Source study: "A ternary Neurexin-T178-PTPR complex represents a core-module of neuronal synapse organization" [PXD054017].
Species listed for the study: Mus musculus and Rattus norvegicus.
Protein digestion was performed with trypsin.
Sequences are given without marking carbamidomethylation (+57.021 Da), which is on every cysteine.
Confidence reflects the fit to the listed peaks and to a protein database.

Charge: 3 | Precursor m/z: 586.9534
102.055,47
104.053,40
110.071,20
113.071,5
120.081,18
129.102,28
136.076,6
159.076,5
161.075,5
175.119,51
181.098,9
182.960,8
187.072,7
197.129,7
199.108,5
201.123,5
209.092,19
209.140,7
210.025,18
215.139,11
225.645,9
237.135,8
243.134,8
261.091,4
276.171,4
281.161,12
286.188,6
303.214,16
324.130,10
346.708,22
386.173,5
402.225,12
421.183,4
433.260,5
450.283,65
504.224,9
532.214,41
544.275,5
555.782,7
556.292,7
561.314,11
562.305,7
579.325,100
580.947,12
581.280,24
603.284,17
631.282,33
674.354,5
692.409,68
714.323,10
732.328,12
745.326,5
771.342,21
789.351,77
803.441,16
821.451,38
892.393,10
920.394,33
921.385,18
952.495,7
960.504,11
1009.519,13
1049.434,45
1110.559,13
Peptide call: EPGEHVTGMELEFKR (prob. 0.99)
PTMs: none
Calculated mass: 1757.8407 Da
Share of listed intensity explained: 82%
Bonds covered: 9 of 14
Neutral mass: 1757.838 Da
Cleavage: one end was not made by the enzyme
Peak assignments: 102.055 is a1, 104.053 is immonium M, 110.071 is immonium H, 120.081 is immonium F, 159.076 is int TG, 175.119 is y1, 187.072 is int GE, 199.108 is a2, 201.123 is int VT, 209.092 is b2-H2O, 209.140 is int HV-CO, 215.139 is int EL-CO, 225.645 is y3²⁺, 237.135 is int HV, 243.134 is int EL, 261.091 is int ME, 276.171 is int FK, 281.161 is y4-H2O²⁺, 286.188 is y2-NH3, 303.214 is y2, 324.130 is int GEH, 346.708 is y5²⁺, 402.225 is y6-H2O²⁺, 421.183 is int PGEH, 433.260 is y3-NH3, 450.283 is y3, 532.214 is b5-H2O, 555.782 is y9²⁺, 561.314 is y4-H2O, 579.325 is y4, 580.947 is precursor-H2O³⁺, 581.280 is precursor-NH3³⁺, 631.282 is b6-H2O, 692.409 is y5, 732.328 is b7-H2O, 789.351 is b8-H2O, 803.441 is y6-H2O, 821.451 is y6, 920.394 is b9-H2O, 952.495 is y7, 1009.519 is y8, 1049.434 is b10-H2O, 1110.559 is y9